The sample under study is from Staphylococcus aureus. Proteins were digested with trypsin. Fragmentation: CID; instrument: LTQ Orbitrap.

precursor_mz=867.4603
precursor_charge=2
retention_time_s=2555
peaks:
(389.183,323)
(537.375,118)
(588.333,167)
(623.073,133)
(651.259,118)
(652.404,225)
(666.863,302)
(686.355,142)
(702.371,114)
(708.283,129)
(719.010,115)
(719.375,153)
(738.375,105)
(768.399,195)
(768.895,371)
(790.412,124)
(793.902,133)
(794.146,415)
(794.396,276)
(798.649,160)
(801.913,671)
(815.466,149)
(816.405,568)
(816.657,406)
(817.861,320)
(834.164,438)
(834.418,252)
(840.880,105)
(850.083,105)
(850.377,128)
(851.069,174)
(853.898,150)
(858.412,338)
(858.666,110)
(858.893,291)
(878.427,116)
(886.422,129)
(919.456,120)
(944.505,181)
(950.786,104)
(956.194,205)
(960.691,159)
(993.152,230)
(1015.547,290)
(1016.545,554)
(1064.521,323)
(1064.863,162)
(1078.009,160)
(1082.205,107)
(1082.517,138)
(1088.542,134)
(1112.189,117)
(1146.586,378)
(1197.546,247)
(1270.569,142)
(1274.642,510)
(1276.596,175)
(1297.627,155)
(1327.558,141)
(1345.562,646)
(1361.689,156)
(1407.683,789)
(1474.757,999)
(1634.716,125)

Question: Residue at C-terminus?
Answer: Residue: leucine or isoleucine (L/I).

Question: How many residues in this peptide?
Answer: It contains 15 residues.

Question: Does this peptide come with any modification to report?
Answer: No, none.

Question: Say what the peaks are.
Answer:
| m/z | ion |
|---|---|
| 588.333 | y5 |
| 719.375 | y6 |
| 790.412 | y7 |
| 919.456 | y8 |
| 1082.517 | y9 |
| 1197.546 | y10 |
| 1407.683 | y12 |
| 768.399 | y13++ |
| 537.375 | b5 |
| 652.404 | b6 |
| 815.466 | b7 |
| 944.505 | b8 |
| 1015.547 | b9 |
| 1146.586 | b10 |
| 1274.642 | b11 |
| 1361.689 | b12 |
| 1474.757 | b13 |
| 801.913 | b14++ |

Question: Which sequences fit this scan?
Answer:
#1 VVKPLDYEAMQSLQL, probability 99%